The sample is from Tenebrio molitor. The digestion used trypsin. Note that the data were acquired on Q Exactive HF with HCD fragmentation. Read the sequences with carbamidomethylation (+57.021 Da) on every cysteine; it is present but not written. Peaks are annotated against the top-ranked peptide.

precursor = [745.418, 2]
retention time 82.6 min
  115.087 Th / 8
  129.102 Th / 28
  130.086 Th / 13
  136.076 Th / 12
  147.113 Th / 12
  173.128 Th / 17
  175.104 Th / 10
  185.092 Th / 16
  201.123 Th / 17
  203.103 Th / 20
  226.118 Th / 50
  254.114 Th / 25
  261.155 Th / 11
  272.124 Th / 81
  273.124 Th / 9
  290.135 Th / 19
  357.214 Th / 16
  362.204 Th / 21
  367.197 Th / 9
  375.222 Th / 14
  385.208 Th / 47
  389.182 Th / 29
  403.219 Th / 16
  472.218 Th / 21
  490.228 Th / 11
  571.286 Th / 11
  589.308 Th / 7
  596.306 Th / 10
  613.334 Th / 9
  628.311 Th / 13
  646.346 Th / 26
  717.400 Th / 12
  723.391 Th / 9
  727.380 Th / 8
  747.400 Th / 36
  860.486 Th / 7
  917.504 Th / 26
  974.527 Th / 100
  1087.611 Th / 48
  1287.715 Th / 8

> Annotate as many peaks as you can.
| m/z | ion |
|---|---|
| 147.113 | y1 +K |
| 261.155 | y2 +N |
| 362.204 | y3 +T |
| 747.400 | y7 |
| 860.486 | y8 +I |
| 917.504 | y9 +G |
| 974.527 | y10 +G |
| 1087.611 | y11 +I |
| 203.103 | b2 +TT |
| 290.135 | b3 +S |
| 403.219 | b4 +I |
| 129.102 | y1-H2O |
| 130.086 | y1-NH3 |
| 185.092 | b2-H2O |
| 272.124 | b3-H2O |
| 385.208 | b4-H2O |
| 375.222 | a4 |
| 173.128 | int(SI-CO) |
| 201.123 | int(SI) |

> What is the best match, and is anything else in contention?
- TTSIIGGITGNITNK - 99%

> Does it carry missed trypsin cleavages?
It has none.